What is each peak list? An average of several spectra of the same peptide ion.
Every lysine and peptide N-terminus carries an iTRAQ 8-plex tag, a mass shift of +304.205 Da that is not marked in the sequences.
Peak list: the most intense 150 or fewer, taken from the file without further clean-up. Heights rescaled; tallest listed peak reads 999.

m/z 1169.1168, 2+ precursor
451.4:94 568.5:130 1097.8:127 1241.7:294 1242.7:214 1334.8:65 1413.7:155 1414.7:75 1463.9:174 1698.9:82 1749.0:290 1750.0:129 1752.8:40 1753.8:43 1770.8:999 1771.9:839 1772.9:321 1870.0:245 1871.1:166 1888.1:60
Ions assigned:
451.4  y1 +K
1241.7  y7
1413.7  y9 +GD
1770.8  y12 +PLF
1870.0  y13 +V
1698.9  b11
1752.8  y12-H2O
1242.7  y7 M+1
1414.7  y9 M+1
1771.9  y12 M+1
1871.1  y13 M+1
Best match: YVPLFGDFYYETSK
Estimated confidence: probable
Monoisotopic mass: 2336.2190 Da

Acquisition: Sample: Arabidopsis thaliana. Fragmentation by CID. Fragment masses are of low resolution, good to about 0.5 m/z.